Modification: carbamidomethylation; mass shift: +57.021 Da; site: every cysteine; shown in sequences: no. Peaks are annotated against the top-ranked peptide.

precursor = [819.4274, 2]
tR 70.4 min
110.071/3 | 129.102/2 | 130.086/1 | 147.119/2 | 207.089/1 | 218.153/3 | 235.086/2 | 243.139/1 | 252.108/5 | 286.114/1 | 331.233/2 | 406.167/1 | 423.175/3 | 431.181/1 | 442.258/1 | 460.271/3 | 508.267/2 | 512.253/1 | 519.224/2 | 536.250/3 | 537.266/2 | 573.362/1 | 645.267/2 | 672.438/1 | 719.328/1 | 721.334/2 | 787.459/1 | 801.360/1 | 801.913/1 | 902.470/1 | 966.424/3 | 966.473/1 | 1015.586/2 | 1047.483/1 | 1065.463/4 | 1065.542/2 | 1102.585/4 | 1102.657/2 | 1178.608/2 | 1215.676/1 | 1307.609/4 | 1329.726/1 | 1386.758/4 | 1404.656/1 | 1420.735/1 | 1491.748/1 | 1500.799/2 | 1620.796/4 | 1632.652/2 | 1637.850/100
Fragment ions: y2+ +AK (218.153) | y3+ +I (331.233) | y4+ +E (460.271) | y5+ +I (573.362) | y6+ +V (672.438) | y7+ +D (787.459) | y8+ +D (902.470) | y9+ +L (1015.586) | y10+ +S (1102.585) | y11+ +I (1215.676) | y12+ +N (1329.726) | y13+ +G (1386.758) | y14+ +N (1500.799) | b2+ +HN (252.108) | b4+ +GN (423.175) | b5+ +I (536.250) | b9+ (966.424) | b12+ +VIE (1307.609) | b14+ +IA (1491.748) | y1-H2O+ (129.102) | y1-NH3+ (130.086) | y4-H2O+ (442.258) | b2-NH3+ (235.086) | b5-NH3+ (519.224) | b10-H2O+ (1047.483) | precursor+ (1637.850) | int NGN (286.114) | int SLDD (431.181) | imm. H (110.071)
Hits:
#1 HNGNISLDDVIEIAK, almost certain, 99%
Theoretical neutral mass: 1636.8420 Da; Error: -1.1 ppm; Cleavages seen: 14 of 14; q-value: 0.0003

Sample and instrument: Recorded for this sample: organism: Hordeum vulgare; material: seed embryo; extract: phosphopeptide enrichment (HAMMOC). Proteins were cut into peptides with trypsin. The experiment used TripleTOF 5600 as its mass spectrometer.